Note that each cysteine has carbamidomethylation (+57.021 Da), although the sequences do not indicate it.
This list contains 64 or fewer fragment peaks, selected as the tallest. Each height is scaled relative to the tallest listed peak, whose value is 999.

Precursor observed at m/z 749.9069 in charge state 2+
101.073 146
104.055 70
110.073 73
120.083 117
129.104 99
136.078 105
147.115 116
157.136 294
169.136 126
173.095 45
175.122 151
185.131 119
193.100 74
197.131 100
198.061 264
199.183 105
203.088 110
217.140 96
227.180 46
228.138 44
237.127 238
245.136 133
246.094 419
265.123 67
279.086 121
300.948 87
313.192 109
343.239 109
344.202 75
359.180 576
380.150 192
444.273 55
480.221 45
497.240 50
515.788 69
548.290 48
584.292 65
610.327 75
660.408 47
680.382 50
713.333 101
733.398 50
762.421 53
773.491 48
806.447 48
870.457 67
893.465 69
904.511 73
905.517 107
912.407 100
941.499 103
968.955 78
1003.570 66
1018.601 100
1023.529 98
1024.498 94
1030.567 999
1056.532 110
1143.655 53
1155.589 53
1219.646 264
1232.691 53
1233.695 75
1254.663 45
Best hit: MIVVYMTLTGQSR
Assignment confidence: 0.90
Modified residues: none
Calculated monoisotopic mass: 1497.7684 Da
Precursor mass error: +20.6 ppm
Explained intensity: 18%
Bonds covered: 7 of 12
From protein: Class Ib ribonucleoside-diphosphate reductase assembly flavoprotein NrdI (BTBSAS_210027, A0A1D2K882)
Residues: 1-13
Observed mass: 1497.799 Da
Residues the ladder does not order: M1-I2, T7-L8, T9-S12
Interpreted peaks:
101.073 146 immonium Q
104.055 70 immonium M
110.073 73 unassigned
120.083 117 unassigned
129.104 99 unassigned
136.078 105 immonium Y
147.115 116 unassigned
157.136 294 unassigned
169.136 126 unassigned
173.095 45 unassigned
175.122 151 y1
185.131 119 unassigned
193.100 74 unassigned
197.131 100 unassigned
198.061 264 unassigned
199.183 105 unassigned
203.088 110 unassigned
217.140 96 a2
227.180 46 unassigned
228.138 44 unassigned
237.127 238 unassigned
245.136 133 b2
246.094 419 unassigned
265.123 67 unassigned
279.086 121 unassigned
300.948 87 unassigned
313.192 109 unassigned
343.239 109 unassigned
344.202 75 b3
359.180 576 unassigned
380.150 192 unassigned
444.273 55 unassigned
480.221 45 unassigned
497.240 50 unassigned
515.788 69 unassigned
548.290 48 y5
584.292 65 unassigned
610.327 75 unassigned
660.408 47 unassigned
680.382 50 unassigned
713.333 101 unassigned
733.398 50 unassigned
762.421 53 y7
773.491 48 unassigned
806.447 48 unassigned
870.457 67 unassigned
893.465 69 y8
904.511 73 unassigned
905.517 107 unassigned
912.407 100 unassigned
941.499 103 unassigned
968.955 78 unassigned
1003.570 66 unassigned
1018.601 100 unassigned
1023.529 98 unassigned
1024.498 94 unassigned
1030.567 999 unassigned
1056.532 110 y9
1143.655 53 unassigned
1155.589 53 y10
1219.646 264 b11-H2O
1232.691 53 unassigned
1233.695 75 unassigned
1254.663 45 y11

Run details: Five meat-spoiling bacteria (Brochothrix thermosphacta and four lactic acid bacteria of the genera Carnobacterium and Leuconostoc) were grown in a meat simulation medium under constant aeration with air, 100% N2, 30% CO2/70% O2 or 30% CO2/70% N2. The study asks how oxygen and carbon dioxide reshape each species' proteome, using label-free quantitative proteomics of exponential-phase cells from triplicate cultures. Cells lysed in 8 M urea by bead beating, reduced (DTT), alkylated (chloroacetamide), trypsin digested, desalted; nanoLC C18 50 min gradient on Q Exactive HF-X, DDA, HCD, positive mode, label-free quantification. Conditions of this sample: material: bacterial cells; medium: meat simulation medium; time: exponential growth phase. The proteins underwent trypsin digestion. For these measurements the instrument was Q Exactive HF-X and fragmentation was done by HCD.